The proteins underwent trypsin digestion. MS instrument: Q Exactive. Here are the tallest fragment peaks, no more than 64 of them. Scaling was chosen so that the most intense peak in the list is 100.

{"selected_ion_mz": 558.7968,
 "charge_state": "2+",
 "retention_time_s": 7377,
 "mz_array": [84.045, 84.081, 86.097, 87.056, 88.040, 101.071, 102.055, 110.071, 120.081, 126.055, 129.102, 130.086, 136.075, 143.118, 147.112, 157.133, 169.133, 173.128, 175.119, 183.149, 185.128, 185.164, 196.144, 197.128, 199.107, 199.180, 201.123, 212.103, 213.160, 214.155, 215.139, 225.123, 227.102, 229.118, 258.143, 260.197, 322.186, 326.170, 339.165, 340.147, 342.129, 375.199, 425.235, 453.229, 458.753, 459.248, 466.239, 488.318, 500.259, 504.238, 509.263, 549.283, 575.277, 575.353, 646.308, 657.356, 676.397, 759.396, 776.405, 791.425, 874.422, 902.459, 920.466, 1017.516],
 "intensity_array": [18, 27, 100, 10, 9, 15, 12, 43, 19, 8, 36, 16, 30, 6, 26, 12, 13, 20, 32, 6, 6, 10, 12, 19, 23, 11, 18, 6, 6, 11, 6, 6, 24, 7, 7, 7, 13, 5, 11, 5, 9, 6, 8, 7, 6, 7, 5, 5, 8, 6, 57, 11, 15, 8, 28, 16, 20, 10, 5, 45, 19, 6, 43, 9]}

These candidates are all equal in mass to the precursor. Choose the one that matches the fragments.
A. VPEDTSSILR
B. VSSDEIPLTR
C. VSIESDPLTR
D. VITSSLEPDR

A, namely VPEDTSSILR. Number of matched b and y ions: 10 for A, 3 for B, 3 for C and 4 for D.

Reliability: 99%
Peak labels: 86.097 immonium L/I; 509.263 y9(2+); 791.425 y7; 920.466 y8; 175.119 y1; 676.397 y6; 197.128 b2; 84.045 immonium E-18; 169.133 a2; 102.055 immonium E; 1017.516 y9; 342.129 internal PED; 88.040 immonium D; 575.353 y5; 500.259 y9-18(2+); 902.459 y8-18; 326.170 b3; 488.318 y4
Likely also present: QLDIAAEAER (2+, m/z 558.29): 375.199 y3; 504.238 y4; 575.277 y5; 759.396 y7; 874.422 y8